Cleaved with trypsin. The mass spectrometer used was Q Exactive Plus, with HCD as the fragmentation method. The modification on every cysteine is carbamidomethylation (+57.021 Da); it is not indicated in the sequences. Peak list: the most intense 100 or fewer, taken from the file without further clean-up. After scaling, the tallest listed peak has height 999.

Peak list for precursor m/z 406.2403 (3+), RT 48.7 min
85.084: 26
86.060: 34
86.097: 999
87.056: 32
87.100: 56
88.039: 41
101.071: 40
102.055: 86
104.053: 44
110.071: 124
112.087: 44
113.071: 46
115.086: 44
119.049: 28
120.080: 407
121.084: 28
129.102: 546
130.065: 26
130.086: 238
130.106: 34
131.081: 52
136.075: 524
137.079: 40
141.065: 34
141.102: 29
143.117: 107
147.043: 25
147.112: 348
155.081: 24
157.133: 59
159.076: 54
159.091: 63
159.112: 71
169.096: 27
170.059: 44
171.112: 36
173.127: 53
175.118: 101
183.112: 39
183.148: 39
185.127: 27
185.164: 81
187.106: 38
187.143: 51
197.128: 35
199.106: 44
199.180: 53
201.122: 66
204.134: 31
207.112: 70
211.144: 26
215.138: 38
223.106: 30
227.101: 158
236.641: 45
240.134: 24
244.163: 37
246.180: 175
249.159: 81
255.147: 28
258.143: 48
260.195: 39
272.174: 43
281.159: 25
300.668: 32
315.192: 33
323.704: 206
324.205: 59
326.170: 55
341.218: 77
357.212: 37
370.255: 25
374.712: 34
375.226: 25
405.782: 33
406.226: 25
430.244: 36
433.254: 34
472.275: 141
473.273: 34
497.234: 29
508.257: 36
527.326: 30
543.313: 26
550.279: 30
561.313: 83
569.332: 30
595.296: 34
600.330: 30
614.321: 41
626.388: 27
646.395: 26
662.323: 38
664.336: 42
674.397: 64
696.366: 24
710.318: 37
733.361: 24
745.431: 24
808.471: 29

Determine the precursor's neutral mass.
The expression (m/z − 1.00728) × 3 evaluates to 1215.699 Da.

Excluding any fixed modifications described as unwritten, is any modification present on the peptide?
No.

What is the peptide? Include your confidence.
YLRQLAPEVK
Confidence in the match: very strong
Alternative assignments: none

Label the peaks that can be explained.
86.097 = L/I immonium, 87.100 = L/I immonium iso1, 101.071 = Q immonium, 102.055 = E immonium, 112.087 = R-NH3 immonium, 129.102 = y1-H2O, 130.086 = y1-NH3, 130.106 = y1-H2O iso1, 136.075 = Y immonium, 137.079 = Y immonium iso1, 147.112 = y1, 236.641 = y4²⁺, 246.180 = y2, 249.159 = a2, 281.159 = b4²⁺, 326.170 = int(PEV), 357.212 = y3-H2O, 375.226 = y3, 433.254 = b3, 472.275 = y4, 527.326 = y9²⁺, 543.313 = y5, 561.313 = b4, 674.397 = b5, 745.431 = b6